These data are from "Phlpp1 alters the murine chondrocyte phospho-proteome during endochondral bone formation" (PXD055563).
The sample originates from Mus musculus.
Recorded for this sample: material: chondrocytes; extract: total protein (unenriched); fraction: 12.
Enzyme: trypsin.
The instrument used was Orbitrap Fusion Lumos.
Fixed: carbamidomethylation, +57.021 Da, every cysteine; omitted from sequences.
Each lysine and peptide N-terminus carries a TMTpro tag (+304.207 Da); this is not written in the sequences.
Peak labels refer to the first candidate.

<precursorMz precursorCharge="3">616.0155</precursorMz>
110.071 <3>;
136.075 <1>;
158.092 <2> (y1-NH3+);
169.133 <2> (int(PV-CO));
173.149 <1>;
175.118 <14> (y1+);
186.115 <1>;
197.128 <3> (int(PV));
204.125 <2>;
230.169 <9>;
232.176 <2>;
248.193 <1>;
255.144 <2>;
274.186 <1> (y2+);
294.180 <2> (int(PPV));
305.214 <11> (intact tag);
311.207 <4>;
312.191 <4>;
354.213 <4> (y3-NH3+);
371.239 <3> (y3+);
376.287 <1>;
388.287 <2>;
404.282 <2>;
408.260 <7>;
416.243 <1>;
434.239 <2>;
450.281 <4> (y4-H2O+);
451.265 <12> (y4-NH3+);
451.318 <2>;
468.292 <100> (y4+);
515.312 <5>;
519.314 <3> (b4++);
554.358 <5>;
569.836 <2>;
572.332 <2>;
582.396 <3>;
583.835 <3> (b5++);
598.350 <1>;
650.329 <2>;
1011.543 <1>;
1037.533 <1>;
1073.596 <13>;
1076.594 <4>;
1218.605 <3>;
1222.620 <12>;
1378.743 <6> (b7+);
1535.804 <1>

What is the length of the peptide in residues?
Number of residues: 11.

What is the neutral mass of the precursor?
That works out to 1845.025 Da: (m/z − 1.00728) × 3.

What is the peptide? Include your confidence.
KGNEEPDPPVR - confident, 99%

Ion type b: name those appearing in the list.
b4, b5 and b7.

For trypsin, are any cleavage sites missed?
Number missed: 1, directly after K1.